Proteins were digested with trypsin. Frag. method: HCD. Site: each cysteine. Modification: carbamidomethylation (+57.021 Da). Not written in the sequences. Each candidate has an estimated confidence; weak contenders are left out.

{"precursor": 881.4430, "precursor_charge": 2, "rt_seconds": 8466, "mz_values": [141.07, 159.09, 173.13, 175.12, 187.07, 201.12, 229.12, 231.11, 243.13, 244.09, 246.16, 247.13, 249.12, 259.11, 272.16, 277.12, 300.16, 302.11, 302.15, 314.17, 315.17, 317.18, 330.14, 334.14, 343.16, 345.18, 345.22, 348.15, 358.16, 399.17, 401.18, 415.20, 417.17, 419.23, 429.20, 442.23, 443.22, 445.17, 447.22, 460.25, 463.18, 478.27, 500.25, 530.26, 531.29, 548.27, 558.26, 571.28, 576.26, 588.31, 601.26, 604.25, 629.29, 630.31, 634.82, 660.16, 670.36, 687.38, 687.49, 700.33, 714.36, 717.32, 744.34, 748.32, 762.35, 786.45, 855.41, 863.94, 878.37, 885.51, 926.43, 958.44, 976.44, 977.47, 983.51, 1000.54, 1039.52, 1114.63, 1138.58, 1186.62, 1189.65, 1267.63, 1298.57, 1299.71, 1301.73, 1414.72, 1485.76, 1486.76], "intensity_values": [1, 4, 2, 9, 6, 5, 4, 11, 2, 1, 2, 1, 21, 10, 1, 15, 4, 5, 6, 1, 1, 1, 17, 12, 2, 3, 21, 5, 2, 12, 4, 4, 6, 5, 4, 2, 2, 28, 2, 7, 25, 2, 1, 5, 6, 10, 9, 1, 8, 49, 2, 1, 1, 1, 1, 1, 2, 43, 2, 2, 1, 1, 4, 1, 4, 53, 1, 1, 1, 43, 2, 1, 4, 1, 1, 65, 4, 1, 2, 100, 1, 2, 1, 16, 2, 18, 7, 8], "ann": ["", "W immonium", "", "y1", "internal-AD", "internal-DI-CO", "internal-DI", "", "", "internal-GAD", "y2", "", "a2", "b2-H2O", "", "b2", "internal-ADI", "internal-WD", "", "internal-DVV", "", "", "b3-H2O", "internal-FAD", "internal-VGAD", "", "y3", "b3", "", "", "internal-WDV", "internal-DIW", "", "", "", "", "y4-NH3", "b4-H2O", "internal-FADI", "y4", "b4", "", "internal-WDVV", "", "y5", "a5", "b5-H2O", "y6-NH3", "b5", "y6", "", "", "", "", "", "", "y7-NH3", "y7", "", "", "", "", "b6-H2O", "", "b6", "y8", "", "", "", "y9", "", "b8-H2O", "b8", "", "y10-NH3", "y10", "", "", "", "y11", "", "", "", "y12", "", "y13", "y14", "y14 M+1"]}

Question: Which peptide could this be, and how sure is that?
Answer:
1) EFADIWDVVVGADVAR (99%)
Looks chimeric with: FEALAAHDALVEVSGALNSVAVSLMK/3 at m/z 881.47, with 478.27 = y4, 926.43 = b9, 1039.52 = b10, 1189.65 = y12, 1267.63 = b12